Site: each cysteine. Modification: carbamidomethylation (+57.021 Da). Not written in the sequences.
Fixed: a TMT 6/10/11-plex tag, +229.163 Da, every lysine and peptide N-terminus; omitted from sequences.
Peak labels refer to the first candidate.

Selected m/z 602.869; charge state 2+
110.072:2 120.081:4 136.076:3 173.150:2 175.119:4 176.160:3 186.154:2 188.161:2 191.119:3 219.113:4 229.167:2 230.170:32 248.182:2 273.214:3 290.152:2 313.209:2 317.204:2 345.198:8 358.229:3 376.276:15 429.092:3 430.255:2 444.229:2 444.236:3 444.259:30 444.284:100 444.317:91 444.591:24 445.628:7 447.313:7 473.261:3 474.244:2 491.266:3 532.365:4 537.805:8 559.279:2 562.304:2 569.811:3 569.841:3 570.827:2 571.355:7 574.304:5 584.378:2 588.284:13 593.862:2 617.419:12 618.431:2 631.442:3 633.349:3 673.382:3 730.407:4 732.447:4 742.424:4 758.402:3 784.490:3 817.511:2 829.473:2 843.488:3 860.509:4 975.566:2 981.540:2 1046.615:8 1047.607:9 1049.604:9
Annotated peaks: 376.276 y1+, 574.304 b4+, 730.407 b6+, 532.365 y3+, 673.382 b5+, 631.442 y4+, 317.204 b1+, 829.473 b7+, 817.511 y6+, 593.862 p-H2O++
Best match: SAGEVGVK
Match confidence: high
Modified residues: only the fixed ones
Formula: C47[13C]8H95N11[15N]2O16
Calculated mass: 1203.7229 Da
Source protein: Replication protein A subunit (Rpa1, Q7TP21)
Protein positions: 91-98
Measured neutral mass: 1203.723 Da
Order not shown by the fragments: G3-E4

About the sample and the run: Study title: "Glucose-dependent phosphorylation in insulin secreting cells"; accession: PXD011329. Derived from Rattus norvegicus. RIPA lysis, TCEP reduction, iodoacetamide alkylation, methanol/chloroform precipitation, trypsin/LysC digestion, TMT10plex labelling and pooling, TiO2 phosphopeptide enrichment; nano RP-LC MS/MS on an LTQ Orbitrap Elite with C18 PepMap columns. Experimental condition: strain: INS-1E; material: cell lysate; medium: Krebs-Ringer bicarbonate HEPES buffer; multiplexed conditions: high glucose 16.7 mM and low glucose 2.5 mM at 5, 30 and 60 min. Cleaved with trypsin. Recorded on LTQ Orbitrap Elite.